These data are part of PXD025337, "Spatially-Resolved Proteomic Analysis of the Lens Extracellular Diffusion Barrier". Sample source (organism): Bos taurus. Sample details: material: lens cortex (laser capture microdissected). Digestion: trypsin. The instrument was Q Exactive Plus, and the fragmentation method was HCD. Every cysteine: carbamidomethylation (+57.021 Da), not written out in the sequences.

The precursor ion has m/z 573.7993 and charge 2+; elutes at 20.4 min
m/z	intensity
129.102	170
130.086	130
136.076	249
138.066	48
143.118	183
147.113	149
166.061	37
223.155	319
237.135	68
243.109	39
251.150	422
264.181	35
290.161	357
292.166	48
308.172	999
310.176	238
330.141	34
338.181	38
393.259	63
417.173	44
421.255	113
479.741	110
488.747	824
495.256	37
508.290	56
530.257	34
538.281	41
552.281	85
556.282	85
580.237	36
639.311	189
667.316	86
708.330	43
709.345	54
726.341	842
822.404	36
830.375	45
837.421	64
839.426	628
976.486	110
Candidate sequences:
* AVHLSSGGQYK 99%
Mods: none | Calculated monoisotopic mass: 1145.5829 Da | From protein: Gamma-crystallin S (CRYGS, P06504) | Protein positions: 85-95 | Taxon: Bos taurus | Measured neutral mass: 1145.584 Da | Order not fixed by the main ion series: G8-Q9
Marked peaks:
y1-H2O	129.102
y1-NH3	130.086
imm Y	136.076
a2	143.118
y1	147.113
int HL-CO	223.155
int VH	237.135
int GGQ	243.109
int HL	251.150
b3-H2O	290.161
y2-H2O	292.166
b3	308.172
y2	310.176
int SGGQ	330.141
int HLS	338.181
a4	393.259
b4	421.255
y9-H2O 2+	479.741
y9 2+	488.747
y4	495.256
b5	508.290
y10 2+	538.281
y5	552.281
y6	639.311
y7-H2O	708.330
y7	726.341
y8-NH3	822.404
b9	837.421
y8	839.426
y9	976.486